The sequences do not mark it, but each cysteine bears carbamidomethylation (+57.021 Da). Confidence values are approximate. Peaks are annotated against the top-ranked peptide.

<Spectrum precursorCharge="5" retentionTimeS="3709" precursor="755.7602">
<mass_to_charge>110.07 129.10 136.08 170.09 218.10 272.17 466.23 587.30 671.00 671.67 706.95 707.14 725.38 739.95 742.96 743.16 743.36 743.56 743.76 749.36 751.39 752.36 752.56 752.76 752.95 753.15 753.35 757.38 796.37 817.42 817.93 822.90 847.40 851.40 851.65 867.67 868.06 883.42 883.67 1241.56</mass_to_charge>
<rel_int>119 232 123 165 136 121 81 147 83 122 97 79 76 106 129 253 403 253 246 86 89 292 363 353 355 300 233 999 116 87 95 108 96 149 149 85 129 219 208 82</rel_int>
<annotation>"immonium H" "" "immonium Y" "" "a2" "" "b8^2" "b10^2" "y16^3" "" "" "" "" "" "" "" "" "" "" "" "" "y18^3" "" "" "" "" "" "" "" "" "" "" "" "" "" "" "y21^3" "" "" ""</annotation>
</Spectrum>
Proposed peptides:
1. NMKDAKDKLESEMEDAYHEHQANLLRQDLM(ox)R: 0.35
2. NMKDAKDKLESEM(ox)EDAYHEHQANLLRQDLMR: 0.25
Precursor neutral mass: 3773.765 Da

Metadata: Sample organism: Homo sapiens. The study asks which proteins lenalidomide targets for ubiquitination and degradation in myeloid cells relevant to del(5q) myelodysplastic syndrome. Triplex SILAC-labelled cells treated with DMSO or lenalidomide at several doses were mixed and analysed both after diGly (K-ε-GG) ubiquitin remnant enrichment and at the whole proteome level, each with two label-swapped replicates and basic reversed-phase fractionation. Recorded for this sample: extract: whole proteome; method: triplex SILAC (light/medium/heavy), basic reversed-phase fractionation, Q Exactive; silac mix: light DMSO, medium lenalidomide 1 uM, heavy lenalidomide 10 uM; fraction: 07. For digestion, trypsin was used. Acquired with HCD fragmentation.